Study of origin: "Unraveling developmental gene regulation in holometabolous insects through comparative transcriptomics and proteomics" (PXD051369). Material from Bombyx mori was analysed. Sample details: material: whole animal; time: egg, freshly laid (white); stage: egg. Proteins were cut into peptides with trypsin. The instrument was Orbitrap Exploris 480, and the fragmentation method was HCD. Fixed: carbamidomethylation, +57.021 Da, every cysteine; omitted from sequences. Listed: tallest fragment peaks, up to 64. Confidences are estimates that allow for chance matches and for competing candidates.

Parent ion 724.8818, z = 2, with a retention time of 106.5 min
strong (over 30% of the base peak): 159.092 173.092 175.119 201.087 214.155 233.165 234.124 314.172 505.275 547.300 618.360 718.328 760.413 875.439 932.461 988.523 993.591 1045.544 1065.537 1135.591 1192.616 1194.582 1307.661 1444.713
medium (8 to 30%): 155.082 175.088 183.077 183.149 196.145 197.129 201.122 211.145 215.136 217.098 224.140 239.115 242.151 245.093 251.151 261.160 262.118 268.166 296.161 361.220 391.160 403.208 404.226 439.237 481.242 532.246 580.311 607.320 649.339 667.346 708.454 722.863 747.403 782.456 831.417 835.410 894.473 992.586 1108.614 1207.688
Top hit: EAIFIDNVWSVR - 99%
Mods: none; Formula: C67H101N17O19; Monoisotopic mass: 1447.7460 Da; Precursor error: +2.1 ppm; Matched intensity: 34%; Bond coverage: 8 of 11; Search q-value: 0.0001
Peak identities: y7 at 875.439, y9 at 1135.591, b2 at 201.087, y8 at 988.523, y1 at 175.119, imm W at 159.092, y6 at 760.413, a2 at 173.092, b3 at 314.172, y4 at 547.300, b2-H2O at 183.077, y3 at 361.220, b3-H2O at 296.161
Another precursor seems to contribute: NFELNIHLEGNFELTGATR (3+, m/z 725.70): b2 at 262.118, b3 at 391.160, y4 at 404.226, y5 at 505.275, y6 at 618.360, y7 at 747.403, y8 at 894.473, y10 at 1065.537, y11 at 1194.582, y12 at 1307.661, y13 at 1444.713